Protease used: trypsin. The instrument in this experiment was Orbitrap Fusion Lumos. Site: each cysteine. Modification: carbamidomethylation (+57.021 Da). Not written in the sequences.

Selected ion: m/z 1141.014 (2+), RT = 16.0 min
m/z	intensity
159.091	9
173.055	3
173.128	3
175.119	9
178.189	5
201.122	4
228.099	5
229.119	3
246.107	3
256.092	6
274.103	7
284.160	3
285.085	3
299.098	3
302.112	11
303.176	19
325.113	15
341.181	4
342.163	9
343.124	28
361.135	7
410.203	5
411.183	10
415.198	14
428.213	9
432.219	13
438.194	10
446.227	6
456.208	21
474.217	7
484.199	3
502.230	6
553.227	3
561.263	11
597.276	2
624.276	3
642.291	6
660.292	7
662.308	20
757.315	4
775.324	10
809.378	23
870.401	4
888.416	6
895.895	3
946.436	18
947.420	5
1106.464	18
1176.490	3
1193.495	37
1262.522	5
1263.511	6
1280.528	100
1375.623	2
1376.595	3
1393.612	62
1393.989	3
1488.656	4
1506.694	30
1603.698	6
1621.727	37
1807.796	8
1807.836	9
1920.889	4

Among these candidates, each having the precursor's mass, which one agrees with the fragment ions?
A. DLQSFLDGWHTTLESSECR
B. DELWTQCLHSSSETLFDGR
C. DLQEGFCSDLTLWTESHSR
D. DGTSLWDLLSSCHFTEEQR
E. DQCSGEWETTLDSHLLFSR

Answer: D
Counting the matched b and y ions gives 2 for A, 1 for B, 2 for C, 22 for D and 1 for E.

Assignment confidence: confident
Ion assignments: 1280.528 [y10+]; 1393.612 [y11+]; 1193.495 [y9+]; 1621.727 [y13+]; 1506.694 [y12+]; 343.124 [b4-H2O+]; 809.378 [y6+]; 456.208 [b5-H2O+]; 662.308 [y5+]; 303.176 [y2+]; 946.436 [y7+]; 1106.464 [y8+]; 415.198 [internal LWD]; 432.219 [y3+]; 561.263 [y4+]; 302.112 [internal WD]; 775.324 [b7+]; 175.119 [y1+]; 159.091 [immonium W]; 1807.796 [y14+]; 274.103 [b3+]; 474.217 [b5+]; 361.135 [b4+]; 660.292 [b6+]; 642.291 [b6-H2O+]; 888.416 [b8+]; 256.092 [b3-H2O+]; 502.230 [internal SLWD]; 1603.698 [y13-H2O+]; 1263.511 [y10-NH3+]; 1262.522 [y10-H2O+]; 201.122 [internal SL]; 870.401 [b8-H2O+]; 1920.889 [y15+]; 757.315 [b7-H2O+]; 173.128 [internal SL-CO]; 173.055 [b2+]; 895.895 [y14-NH3++]; 1376.595 [y11-NH3+]; 246.107 [a3+]; 229.119 [internal DL]